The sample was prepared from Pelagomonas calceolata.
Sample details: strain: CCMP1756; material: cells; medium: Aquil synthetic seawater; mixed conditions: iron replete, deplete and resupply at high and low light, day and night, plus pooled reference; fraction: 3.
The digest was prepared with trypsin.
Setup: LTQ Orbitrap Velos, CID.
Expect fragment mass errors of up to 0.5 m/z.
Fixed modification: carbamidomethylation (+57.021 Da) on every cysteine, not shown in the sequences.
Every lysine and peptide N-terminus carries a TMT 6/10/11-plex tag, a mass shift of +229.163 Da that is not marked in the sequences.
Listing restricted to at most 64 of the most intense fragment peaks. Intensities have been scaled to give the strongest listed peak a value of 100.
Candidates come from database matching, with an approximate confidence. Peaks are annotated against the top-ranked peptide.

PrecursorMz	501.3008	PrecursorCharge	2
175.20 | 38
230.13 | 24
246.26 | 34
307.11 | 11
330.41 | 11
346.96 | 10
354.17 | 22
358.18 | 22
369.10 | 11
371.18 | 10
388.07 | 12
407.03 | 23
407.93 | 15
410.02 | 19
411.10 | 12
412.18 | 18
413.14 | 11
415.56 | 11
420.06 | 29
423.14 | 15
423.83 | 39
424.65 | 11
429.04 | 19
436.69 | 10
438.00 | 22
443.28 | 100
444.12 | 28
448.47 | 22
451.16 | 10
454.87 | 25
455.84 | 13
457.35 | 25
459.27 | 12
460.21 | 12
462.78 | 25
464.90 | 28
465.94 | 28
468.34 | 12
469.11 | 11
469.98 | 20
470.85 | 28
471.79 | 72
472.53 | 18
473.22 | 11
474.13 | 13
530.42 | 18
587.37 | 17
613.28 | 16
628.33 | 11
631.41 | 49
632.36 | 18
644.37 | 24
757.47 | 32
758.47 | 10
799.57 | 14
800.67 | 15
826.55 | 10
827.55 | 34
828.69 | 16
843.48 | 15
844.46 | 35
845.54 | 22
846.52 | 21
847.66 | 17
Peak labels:
631.41  b4
175.20  y1
827.55  b6
644.37  y6
358.18  b1
632.36  b4 isotope
530.42  b3
613.28  b4-H2O
828.69  b6 isotope
459.27  b2
371.18  y3
Match: QTATPVR
Confidence: 95%
PTMs: only the fixed ones | Calculated monoisotopic mass: 1000.5868 Da | Mass error: +0.2 ppm | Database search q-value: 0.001 | Organism: Pelagomonas calceolata